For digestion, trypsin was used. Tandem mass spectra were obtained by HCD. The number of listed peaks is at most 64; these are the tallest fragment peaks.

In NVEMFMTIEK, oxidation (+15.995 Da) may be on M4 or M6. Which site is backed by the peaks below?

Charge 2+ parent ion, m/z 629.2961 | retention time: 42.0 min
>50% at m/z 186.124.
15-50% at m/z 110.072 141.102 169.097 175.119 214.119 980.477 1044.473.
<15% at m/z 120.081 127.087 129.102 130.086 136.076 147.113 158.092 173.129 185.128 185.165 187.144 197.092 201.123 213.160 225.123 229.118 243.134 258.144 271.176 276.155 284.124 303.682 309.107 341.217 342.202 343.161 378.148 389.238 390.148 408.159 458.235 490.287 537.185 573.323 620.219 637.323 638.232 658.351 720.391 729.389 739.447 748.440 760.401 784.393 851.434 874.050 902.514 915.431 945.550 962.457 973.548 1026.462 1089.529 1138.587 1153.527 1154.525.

Compatible with y5+ at 637.323 and y6+ at 784.393: M6. Not compatible: M4. The site is M6, that is, NVEMFM[+15.9949]TIEK.

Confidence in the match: very high
Annotation: 120.08: Imm-F | 129.10: y1-H2O+ | 130.09: y1-NH3+ | 147.11: y1+ | 186.12: a2+ | 197.09: b2-NH3+ | 201.12: internal-VE-CO | 214.12: b2+ | 225.12: internal-IE-H2O | 229.12: internal-VE | 243.13: internal-IE | 258.14: y2-H2O+ | 276.16: y2+ | 343.16: b3+ | 389.24: y3+ | 390.15: internal-EMF-H2O | 408.16: internal-EMF | 490.29: y4+ | 573.32: y5-CH4SO+ | 637.32: y5+ | 720.39: y6-CH4SO+ | 784.39: y6+ | 851.43: y7-CH4SO+ | 915.43: y7+ | 980.48: y8-CH4SO+ | 1026.46: y8-H2O+ | 1044.47: y8+